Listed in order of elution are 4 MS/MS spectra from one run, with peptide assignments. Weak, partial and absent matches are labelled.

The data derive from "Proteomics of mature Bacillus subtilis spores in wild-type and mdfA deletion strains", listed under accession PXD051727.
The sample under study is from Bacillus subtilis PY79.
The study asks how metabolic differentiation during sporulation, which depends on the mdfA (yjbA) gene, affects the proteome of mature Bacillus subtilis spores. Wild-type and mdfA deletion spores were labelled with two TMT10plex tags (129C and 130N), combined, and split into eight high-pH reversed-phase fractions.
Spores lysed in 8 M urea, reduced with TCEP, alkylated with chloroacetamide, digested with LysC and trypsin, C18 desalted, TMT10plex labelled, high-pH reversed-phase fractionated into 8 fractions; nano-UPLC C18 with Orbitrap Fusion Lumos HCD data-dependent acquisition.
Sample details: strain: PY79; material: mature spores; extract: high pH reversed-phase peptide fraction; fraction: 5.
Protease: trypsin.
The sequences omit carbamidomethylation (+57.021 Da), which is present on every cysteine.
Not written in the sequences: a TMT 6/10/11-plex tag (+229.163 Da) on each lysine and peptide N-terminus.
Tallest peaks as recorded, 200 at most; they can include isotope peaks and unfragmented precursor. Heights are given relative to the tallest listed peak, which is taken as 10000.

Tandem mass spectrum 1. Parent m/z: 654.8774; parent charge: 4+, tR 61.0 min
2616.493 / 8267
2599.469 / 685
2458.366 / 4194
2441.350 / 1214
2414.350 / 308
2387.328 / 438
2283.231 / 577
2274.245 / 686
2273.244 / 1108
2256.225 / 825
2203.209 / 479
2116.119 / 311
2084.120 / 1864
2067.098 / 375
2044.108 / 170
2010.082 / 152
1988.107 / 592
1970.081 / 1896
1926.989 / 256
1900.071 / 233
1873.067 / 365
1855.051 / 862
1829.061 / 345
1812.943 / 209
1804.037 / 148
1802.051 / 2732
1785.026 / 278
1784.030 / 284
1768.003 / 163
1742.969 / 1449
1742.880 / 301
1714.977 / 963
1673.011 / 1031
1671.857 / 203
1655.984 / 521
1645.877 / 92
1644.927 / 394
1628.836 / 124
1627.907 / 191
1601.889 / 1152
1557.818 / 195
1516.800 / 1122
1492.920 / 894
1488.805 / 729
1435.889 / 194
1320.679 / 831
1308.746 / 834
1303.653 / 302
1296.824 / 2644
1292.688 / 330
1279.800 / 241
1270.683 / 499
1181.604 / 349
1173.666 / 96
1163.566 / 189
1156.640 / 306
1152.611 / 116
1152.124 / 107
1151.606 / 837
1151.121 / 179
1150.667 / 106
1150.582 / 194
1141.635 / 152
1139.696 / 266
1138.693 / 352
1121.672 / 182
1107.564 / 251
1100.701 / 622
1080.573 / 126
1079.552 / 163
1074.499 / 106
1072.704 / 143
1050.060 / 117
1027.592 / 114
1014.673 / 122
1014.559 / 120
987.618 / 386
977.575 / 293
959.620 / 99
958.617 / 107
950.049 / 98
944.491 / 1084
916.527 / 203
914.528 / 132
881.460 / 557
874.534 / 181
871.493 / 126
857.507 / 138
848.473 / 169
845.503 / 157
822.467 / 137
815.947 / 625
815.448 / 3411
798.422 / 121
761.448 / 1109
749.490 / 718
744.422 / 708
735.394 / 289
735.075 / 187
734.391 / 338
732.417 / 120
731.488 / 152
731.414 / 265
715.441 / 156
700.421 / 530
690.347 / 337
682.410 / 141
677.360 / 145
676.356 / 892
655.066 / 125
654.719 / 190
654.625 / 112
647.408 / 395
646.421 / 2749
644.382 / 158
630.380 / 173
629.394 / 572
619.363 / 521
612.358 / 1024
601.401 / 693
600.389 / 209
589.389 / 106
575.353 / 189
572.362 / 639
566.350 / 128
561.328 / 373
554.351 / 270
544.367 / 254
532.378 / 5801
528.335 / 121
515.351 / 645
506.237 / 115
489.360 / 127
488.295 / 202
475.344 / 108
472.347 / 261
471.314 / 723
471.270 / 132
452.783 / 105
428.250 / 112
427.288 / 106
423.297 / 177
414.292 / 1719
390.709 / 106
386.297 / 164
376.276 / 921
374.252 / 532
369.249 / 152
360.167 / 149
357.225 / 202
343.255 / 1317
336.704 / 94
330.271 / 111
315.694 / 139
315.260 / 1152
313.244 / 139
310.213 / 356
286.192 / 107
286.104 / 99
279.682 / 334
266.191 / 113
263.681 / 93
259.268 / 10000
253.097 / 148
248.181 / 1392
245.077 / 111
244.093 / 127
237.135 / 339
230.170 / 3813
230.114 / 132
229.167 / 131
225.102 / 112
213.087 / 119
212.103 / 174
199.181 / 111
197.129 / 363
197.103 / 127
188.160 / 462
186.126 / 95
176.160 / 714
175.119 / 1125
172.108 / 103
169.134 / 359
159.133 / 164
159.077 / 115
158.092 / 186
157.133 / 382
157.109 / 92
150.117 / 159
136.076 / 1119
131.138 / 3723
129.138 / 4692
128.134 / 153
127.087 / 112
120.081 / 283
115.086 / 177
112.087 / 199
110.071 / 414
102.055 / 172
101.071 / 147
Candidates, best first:
1) LAGTQDEYGRPVLLLNN[+0.9840]KR | 60%
2) LAGTQDEYGRPVLLLN[+0.9840]NKR | 35%
The fragments leave the site open.
Fragment matches (best match): 175.119 is y1, 532.378 is y2, 647.408 is y3, 761.448 is y4, 874.534 is y5, 987.618 is y6, 1100.701 is y7, 600.389 is y8++, 1296.824 is y9, 1673.011 is y12, 1802.051 is y13, 2203.209 is y17, 735.075 is y17+++, 343.255 is b1, 414.292 is b2, 471.314 is b3, 572.362 is b4, 700.421 is b5, 815.448 is b6, 944.491 is b7, 1107.564 is b8, 1320.679 is b10, 1516.800 is b12, 1742.969 is b14, 1970.081 is b16, 157.109 is y1-H2O, 158.092 is y1-NH3, 515.351 is y2-NH3, 629.394 is y3-H2O, 630.380 is y3-NH3, 315.694 is y3-NH3++, 744.422 is y4-NH3, 857.507 is y5-NH3, 1279.800 is y9-NH3, 1435.889 is y10-NH3, 1492.920 is y11-NH3, 1655.984 is y12-NH3, 1784.030 is y13-H2O, 1014.559 is y15-NH3++, 2256.225 is y18-H2O, 554.351 is b4-H2O, 682.410 is b5-H2O, 798.422 is b6-NH3, 1303.653 is b10-NH3, 2067.098 is b17-H2O, 315.260 is a1, 386.297 is a2, 544.367 is a4, 1079.552 is a8, 1292.688 is a10, 1488.805 is a12, 1714.977 is a14, 1308.746 is p++, 2616.493 is p, 212.103 is AGT-H2O internal, 230.114 is AGT internal, 310.213 is PVL internal, 423.297 is PVLL internal, 506.237 is EYGR internal, 101.071 is imm Q, 102.055 is imm E, 112.087 is imm R-NH3, 136.076 is imm Y, 230.170 is tag ion, 128.134 is tag reporter, 129.138 is tag reporter, 131.138 is tag reporter, 1785.026 is y13-H2O isotope

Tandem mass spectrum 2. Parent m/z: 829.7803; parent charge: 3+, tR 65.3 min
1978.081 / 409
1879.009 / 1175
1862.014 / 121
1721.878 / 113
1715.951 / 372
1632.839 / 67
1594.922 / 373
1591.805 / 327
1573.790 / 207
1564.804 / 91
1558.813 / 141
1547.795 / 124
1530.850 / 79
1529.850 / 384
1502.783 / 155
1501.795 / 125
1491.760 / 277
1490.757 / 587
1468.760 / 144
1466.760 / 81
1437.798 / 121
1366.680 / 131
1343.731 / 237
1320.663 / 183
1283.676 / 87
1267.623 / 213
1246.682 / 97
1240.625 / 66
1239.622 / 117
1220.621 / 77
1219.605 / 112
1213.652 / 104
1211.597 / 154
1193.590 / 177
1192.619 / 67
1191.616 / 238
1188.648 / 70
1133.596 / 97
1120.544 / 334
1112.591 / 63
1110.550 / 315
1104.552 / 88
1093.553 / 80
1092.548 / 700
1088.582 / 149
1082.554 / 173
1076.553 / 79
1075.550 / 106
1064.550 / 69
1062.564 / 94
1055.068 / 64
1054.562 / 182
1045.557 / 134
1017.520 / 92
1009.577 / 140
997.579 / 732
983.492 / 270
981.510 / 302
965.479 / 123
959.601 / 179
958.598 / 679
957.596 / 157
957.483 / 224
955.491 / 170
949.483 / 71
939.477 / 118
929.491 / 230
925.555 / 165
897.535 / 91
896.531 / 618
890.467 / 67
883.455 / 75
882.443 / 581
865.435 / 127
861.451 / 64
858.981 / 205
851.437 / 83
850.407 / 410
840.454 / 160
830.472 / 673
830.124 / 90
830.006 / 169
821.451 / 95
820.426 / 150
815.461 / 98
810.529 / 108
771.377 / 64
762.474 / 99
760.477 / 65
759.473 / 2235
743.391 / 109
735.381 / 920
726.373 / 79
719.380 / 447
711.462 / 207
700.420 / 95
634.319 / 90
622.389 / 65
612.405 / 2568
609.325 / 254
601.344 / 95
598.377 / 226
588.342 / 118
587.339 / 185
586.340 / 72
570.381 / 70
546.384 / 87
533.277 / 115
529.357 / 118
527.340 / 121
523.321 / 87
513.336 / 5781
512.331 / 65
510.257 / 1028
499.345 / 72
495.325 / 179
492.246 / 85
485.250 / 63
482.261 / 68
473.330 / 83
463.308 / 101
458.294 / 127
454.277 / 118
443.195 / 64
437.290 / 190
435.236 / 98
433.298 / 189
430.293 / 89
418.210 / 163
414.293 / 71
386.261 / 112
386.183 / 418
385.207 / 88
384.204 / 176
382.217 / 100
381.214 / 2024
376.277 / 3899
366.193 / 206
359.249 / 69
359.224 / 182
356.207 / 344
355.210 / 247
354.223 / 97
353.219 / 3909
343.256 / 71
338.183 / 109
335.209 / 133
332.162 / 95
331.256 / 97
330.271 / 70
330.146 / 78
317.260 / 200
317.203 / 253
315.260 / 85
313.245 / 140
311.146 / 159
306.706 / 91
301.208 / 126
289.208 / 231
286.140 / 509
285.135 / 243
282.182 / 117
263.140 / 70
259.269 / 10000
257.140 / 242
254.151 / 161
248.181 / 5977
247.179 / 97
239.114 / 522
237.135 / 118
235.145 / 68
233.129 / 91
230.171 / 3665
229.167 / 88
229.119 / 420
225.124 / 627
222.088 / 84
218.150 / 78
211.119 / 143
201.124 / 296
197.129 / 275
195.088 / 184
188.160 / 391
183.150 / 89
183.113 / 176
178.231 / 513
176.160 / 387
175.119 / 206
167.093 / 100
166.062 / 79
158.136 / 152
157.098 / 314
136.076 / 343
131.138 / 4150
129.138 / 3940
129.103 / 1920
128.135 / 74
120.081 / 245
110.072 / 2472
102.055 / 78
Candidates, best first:
1) ELGVEVYSVST[-18.0106]DTHFVHK | 10%
2) ELGVEVYS[-18.0106]VSTDTHFVHK | 10%
3) ELGVEVYSVS[-18.0106]TDTHFVHK | 10%
The fragments leave the site open.
Fragment matches (best match): 376.277 is y1, 513.336 is y2, 612.405 is y3, 306.706 is y3++, 759.473 is y4, 896.531 is y5, 997.579 is y6, 1490.757 is b12, 1591.805 is b13, 359.249 is y1-NH3, 495.325 is y2-H2O, 726.373 is y11-NH3++, 1088.582 is b8-H2O, 1573.790 is b13-H2O, 286.140 is GVE internal, 384.204 is HFV internal, 385.207 is GVEV internal, 386.183 is THF internal, 485.250 is THFV internal, 102.055 is imm E, 110.072 is imm H, 120.081 is imm F, 136.076 is imm Y, 230.171 is tag ion, 128.135 is tag reporter, 129.138 is tag reporter, 131.138 is tag reporter, 760.477 is y4 isotope, 897.535 is y5 isotope, 1491.760 is b12 isotope

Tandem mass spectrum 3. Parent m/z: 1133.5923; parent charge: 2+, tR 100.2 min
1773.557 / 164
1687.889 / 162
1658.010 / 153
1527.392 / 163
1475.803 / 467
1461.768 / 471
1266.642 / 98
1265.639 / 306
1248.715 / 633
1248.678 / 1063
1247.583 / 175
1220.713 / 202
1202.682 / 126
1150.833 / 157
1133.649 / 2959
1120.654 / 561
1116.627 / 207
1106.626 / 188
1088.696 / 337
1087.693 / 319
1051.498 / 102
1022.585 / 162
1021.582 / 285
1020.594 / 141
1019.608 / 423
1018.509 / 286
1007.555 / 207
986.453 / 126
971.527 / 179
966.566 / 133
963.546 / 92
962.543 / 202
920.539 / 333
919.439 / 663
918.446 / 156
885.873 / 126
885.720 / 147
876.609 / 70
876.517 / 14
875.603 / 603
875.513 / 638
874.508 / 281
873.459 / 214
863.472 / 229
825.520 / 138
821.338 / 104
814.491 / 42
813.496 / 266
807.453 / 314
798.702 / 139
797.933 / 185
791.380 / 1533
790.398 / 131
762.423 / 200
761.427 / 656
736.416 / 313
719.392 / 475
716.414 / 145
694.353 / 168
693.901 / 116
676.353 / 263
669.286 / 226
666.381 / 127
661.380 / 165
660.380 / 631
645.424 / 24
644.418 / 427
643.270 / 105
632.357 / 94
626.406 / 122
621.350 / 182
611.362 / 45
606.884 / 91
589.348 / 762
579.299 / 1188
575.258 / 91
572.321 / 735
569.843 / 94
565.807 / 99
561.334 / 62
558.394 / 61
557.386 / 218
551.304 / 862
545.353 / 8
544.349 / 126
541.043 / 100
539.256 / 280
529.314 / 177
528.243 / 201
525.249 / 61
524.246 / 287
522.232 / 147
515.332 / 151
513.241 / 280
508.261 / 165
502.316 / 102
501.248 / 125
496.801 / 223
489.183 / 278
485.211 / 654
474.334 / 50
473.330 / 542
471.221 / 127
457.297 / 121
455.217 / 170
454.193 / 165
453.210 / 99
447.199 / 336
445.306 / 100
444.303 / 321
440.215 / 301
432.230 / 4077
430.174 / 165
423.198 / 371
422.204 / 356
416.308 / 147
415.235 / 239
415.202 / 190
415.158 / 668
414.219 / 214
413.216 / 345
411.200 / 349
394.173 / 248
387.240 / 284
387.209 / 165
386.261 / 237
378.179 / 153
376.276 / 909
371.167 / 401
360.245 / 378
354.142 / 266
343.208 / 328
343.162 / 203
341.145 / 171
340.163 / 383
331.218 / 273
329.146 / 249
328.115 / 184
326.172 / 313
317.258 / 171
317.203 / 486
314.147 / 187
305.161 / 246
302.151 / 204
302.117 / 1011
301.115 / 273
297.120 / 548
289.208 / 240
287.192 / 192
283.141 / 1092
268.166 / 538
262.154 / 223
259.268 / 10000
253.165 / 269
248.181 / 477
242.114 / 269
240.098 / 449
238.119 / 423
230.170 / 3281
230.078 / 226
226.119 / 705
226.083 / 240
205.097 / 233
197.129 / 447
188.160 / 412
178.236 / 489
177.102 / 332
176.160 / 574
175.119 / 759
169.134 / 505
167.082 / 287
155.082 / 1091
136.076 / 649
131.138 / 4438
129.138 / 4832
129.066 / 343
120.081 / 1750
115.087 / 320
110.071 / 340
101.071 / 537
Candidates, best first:
1) SDFPN[+0.9840]QVN[+0.9840]NVLAFPGIFR | 60%
2) SDFPN[+0.9840]QVNN[+0.9840]VLAFPGIFR | 35%
The fragments leave the site open.
Fragment matches (best match): 175.119 is y1, 589.348 is y5, 736.416 is y6, 807.453 is y7, 920.539 is y8, 1019.608 is y9, 1248.678 is y11, 1475.803 is y13, 1687.889 is y15, 317.203 is b1, 432.230 is b2, 579.299 is b3, 676.353 is b4, 791.380 is b5, 919.439 is b6, 1018.509 is b7, 1247.583 is b9, 305.161 is y2-NH3, 572.321 is y5-NH3, 719.392 is y6-NH3, 1116.627 is y10-NH3, 289.208 is a1, 551.304 is a3, 268.166 is PGI internal, 302.151 is FPG internal, 329.146 is VN[+0.9840]N internal, 341.145 is PN[+0.9840]Q internal, 343.162 is N[+0.9840]QV internal, 415.235 is FPGI internal, 440.215 is PN[+0.9840]QV internal, 669.286 is PN[+0.9840]QVN[+0.9840]N internal, 101.071 is imm Q, 120.081 is imm F, 230.170 is tag ion, 129.138 is tag reporter, 131.138 is tag reporter

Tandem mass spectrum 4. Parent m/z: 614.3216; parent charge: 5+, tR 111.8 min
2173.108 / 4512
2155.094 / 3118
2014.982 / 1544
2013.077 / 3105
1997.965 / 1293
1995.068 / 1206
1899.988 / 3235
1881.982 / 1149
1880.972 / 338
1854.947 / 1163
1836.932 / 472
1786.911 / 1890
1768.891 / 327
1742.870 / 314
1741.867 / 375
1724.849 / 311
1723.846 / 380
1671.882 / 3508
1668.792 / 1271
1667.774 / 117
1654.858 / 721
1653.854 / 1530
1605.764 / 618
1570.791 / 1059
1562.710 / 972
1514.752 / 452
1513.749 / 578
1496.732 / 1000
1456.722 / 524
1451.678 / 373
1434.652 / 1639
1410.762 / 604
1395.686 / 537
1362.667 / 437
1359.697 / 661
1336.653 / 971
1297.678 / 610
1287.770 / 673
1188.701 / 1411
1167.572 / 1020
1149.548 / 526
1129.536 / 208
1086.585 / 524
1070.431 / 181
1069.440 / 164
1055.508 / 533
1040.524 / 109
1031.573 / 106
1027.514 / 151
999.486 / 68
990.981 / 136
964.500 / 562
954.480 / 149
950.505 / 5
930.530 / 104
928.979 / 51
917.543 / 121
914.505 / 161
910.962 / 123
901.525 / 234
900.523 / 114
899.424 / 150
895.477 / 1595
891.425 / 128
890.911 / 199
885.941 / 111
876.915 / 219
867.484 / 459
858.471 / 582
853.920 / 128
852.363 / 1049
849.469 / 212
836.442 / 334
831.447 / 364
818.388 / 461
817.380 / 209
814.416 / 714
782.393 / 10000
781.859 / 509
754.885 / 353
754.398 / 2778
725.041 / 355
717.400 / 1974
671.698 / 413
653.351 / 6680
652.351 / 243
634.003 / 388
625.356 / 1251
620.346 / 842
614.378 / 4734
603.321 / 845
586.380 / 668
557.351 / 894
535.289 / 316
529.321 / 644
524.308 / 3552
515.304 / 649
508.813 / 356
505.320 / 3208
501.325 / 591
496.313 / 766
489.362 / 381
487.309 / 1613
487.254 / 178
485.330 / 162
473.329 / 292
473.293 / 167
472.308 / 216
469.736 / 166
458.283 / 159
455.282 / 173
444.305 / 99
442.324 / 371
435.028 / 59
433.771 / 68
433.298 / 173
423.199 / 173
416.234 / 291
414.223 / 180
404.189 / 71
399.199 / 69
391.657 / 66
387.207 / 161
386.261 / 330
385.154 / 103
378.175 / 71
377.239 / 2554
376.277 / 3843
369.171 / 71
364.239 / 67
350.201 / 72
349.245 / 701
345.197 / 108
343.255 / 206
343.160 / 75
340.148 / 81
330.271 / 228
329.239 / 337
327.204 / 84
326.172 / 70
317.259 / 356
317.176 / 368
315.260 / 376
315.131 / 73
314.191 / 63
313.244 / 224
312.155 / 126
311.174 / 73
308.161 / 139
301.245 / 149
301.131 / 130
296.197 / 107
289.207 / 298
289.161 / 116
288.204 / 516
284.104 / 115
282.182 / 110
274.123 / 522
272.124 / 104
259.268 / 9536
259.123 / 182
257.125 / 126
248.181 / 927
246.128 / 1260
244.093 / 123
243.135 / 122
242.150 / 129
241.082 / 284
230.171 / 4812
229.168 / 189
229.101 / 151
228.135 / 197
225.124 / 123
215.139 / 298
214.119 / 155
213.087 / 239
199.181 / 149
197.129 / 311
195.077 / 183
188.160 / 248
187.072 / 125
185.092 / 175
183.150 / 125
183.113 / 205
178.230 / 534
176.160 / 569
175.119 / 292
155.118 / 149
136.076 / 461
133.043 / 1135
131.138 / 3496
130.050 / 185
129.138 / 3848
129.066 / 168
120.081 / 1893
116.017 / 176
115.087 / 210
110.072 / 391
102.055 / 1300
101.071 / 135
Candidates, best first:
1) FFEEICLLDQAFVKNPDEK, carrying a potassium ion in place of a proton (+37.956 Da) at an undetermined site | 90%
Fragment matches: 376.277 is y1, 505.320 is y2, 620.346 is y3, 717.400 is y4, 831.447 is y5, 1188.701 is y6, 1287.770 is y7, 1786.911 is y11, 1899.988 is y12, 950.505 is y12++, 634.003 is y12+++, 2013.077 is y13, 671.698 is y13+++, 2173.108 is y14, 725.041 is y14+++, 377.239 is b1, 524.308 is b2, 653.351 is b3, 782.393 is b4, 895.477 is b5, 1055.508 is b6, 1434.652 is b9, 1562.710 is b10, 487.309 is y2-H2O, 603.321 is y3-NH3, 350.201 is y4-H2O++, 814.416 is y5-NH3, 1768.891 is y11-H2O, 1881.982 is y12-H2O, 1995.068 is y13-H2O, 2155.094 is y14-H2O, 349.245 is a1, 496.313 is a2, 625.356 is a3, 754.398 is a4, 867.484 is a5, 1027.514 is a6, 185.092 is PD-CO internal, 213.087 is PD internal, 215.139 is EI-CO internal, 225.124 is EI-H2O internal, 243.135 is EI internal, 246.128 is IC-CO internal, 274.123 is IC internal, 387.207 is ICL internal, 472.308 is KN internal, 101.071 is imm Q, 102.055 is imm E, 120.081 is imm F, 133.043 is imm C(cam), 230.171 is tag ion, 129.138 is tag reporter, 131.138 is tag reporter